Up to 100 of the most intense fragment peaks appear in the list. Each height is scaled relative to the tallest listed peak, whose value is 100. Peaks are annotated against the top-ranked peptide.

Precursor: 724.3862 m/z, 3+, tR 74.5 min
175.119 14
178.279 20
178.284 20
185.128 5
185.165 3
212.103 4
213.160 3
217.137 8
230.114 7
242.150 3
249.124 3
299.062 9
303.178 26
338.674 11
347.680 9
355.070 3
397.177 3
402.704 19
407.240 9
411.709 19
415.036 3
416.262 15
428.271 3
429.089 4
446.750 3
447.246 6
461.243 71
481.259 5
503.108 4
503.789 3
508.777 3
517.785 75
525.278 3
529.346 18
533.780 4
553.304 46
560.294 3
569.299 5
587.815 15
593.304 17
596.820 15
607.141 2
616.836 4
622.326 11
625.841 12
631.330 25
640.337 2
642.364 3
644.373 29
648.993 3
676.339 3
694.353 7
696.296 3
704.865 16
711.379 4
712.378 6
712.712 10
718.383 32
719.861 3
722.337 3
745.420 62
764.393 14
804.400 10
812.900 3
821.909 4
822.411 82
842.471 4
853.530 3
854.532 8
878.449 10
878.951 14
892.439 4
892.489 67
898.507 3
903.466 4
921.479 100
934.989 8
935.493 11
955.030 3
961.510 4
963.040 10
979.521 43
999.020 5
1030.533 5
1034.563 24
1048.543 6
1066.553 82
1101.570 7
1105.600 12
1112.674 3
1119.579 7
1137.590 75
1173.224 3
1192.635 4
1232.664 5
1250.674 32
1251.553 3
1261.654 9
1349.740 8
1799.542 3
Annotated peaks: {"y1": 175.119, "y2": 303.178, "y3": 416.262, "y4": 529.346, "y5": 644.373, "y6": 745.420, "y7": 892.489, "y7^2+": 446.750, "y8": 979.521, "y9": 1066.553, "y9^2+": 533.780, "y10": 1137.590, "y10^2+": 569.299, "y11": 1250.674, "y11^2+": 625.841, "y12": 1349.740, "b4": 407.240, "b6": 593.304, "b7": 694.353, "b7^2+": 347.680, "b8": 822.411, "b8^2+": 411.709, "b9": 921.479, "b9^2+": 461.243, "b10": 1034.563, "b10^2+": 517.785, "b11": 1105.600, "b11^2+": 553.304, "b12": 1192.635, "b12^2+": 596.820, "b13^2+": 640.337, "b15^2+": 764.393, "b16^2+": 821.909, "b17^2+": 878.449, "b18^2+": 934.989, "b19^2+": 999.020, "y8-H2O": 961.510, "y8-H2O^2+": 481.259, "y9-H2O": 1048.543, "y10-H2O": 1119.579, "y10-H2O^2+": 560.294, "y11-H2O": 1232.664, "y11-H2O^2+": 616.836, "b7-H2O": 676.339, "b7-H2O^2+": 338.674, "b8-H2O": 804.400, "b8-H2O^2+": 402.704, "b9-H2O": 903.466, "b10-H2O^2+": 508.777, "b12-H2O^2+": 587.815, "b13-H2O": 1261.654, "b13-H2O^2+": 631.330, "b14-H2O^2+": 704.865, "b16-H2O^2+": 812.900, "precursor-H2O^3+": 718.383, "int IA": 185.128, "int IV-CO": 185.165, "int TQ-H2O": 212.103, "int IV": 213.160, "int TQ": 230.114, "int IQ": 242.150, "int FT": 249.124, "b17^2+ iso1": 878.951, "b18^2+ iso1": 935.493}
Putative peptide: HGIVGETQVIASSFTDLIQR
P(correct): 99%
PTMs: none; Precursor error: -0.7 ppm; Matched intensity: 87%; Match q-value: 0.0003; From protein: Immunity protein YokJ (yokJ, O31997); Protein positions: 117-136; Protein's organism: Bacillus subtilis; Neutral mass: 2170.137 Da

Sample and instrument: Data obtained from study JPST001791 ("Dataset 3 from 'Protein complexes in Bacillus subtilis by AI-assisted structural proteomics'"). The material is from Bacillus subtilis subsp. subtilis str. 168. Sample conditions: strain: 168; material: cells, soluble proteome; treatment: in-cell crosslinking with DSSO; extract: crosslinked peptides enriched by cation exchange and size exclusion chromatography. The proteins underwent trypsin digestion. Recorded on Orbitrap Fusion Lumos.